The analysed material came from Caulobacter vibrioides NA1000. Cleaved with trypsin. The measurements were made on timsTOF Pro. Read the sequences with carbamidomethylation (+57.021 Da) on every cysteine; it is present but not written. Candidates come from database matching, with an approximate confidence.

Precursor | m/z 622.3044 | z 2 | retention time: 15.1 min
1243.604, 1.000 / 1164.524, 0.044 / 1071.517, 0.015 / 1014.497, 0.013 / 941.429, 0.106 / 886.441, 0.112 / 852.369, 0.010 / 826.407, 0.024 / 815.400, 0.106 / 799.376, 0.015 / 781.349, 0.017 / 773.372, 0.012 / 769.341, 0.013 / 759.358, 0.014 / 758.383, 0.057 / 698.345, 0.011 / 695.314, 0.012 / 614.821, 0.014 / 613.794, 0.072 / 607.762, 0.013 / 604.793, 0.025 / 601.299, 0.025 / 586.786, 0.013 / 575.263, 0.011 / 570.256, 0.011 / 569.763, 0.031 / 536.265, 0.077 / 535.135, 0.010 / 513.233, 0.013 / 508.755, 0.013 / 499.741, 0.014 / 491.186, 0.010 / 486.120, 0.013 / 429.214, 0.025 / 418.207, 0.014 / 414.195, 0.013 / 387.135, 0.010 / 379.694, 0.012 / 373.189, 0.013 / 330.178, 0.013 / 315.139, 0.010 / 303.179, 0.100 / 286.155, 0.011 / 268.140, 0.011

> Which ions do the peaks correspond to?
| m/z | ion |
|---|---|
| 1243.604 | precursor |
| 886.441 | y8 |
| 815.400 | y7 |
| 941.429 | b10 |
| 303.179 | y2 |
| 536.265 | y10++ |
| 613.794 | precursor-NH3++ |
| 758.383 | y6 |
| 429.214 | b5 |
| 826.407 | b9 |
| 1071.517 | y10 |
| 418.207 | y3 |
| 586.786 | y11++ |
| 1014.497 | y9 |
| 379.694 | y6++ |
| 286.155 | y2-NH3 |

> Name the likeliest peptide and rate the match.
- ATGQAGPKDDQR [confident]

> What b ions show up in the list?
b5, b9 and b10.

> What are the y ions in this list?
y2, y3, y6, y7, y8, y9, y10 and y11.

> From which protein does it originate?
ExbD-family protein (CCNA_00324, A0A0H3C4A4), residues 104 to 115.

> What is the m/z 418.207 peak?
Identity of m/z 418.207: y3 - the last 3 residues (DQR), charge 1+.